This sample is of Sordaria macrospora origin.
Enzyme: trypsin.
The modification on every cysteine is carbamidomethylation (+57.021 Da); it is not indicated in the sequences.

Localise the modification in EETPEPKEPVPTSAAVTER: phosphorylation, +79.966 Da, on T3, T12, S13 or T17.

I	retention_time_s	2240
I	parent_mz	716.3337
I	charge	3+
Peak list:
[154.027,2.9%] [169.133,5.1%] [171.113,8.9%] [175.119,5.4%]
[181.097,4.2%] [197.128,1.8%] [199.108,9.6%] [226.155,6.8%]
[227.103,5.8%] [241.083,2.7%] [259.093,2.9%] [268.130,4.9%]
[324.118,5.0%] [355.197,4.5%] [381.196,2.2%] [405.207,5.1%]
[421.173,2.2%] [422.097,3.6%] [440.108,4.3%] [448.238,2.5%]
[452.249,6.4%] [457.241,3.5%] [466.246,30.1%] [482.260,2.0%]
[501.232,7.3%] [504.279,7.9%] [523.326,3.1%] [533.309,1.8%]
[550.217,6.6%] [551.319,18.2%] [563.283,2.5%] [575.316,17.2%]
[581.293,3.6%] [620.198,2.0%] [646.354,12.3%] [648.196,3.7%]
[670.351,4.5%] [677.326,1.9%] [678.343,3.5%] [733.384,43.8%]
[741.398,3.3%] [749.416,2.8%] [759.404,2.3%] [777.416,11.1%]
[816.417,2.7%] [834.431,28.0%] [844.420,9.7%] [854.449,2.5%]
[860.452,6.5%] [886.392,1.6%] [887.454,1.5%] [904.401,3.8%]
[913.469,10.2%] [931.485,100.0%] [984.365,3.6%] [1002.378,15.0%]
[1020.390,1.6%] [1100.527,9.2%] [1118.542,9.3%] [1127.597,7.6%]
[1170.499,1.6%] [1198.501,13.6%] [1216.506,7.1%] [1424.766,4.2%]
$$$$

The peptide is EET(+79.97)PEPKEPVPTSAAVTER; the site is T3. When tested against y9++ at 466.246, y8 at 834.431 and y9 at 931.485, the placement at T3 holds and the placement at T12 does not. Judged by y9++ at 466.246, y7 at 733.384 and y9 at 931.485, the fit is to T3 and not to S13. Evidence: y9++ at 466.246, y7 at 733.384 and y9 at 931.485. Fits T3. Does not fit T17.

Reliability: 0.99
Peak identities:
931.485  y9
733.384  y7
466.246  y9++
834.431  y8
551.319  int. PKEPV
575.316  y5
1002.378  b8-H2O
1198.501  b10-H2O
646.354  y6
913.469  y9-H2O
199.108  int. PT
1118.542  b10-H3PO4
171.113  int. AV
504.279  y4
1127.597  y11
1216.506  b10
226.155  int. PK
550.217  b9-H2O++
452.249  int. PEPK
227.103  int. PE
175.119  y1
169.133  int. PV-CO
405.207  y3
355.197  int. EPK
440.108  b3
181.097  int. PT-H2O
648.196  b5-H2O
422.097  b3-H2O
581.293  int. PEPKE
678.343  int. PEPKEP
457.241  y9-H2O++
741.398  y14++
259.093  b2
816.417  y8-H2O
241.083  b2-H2O
854.449  y16++
482.260  int. PVPTS
197.128  int. PV
1020.390  b8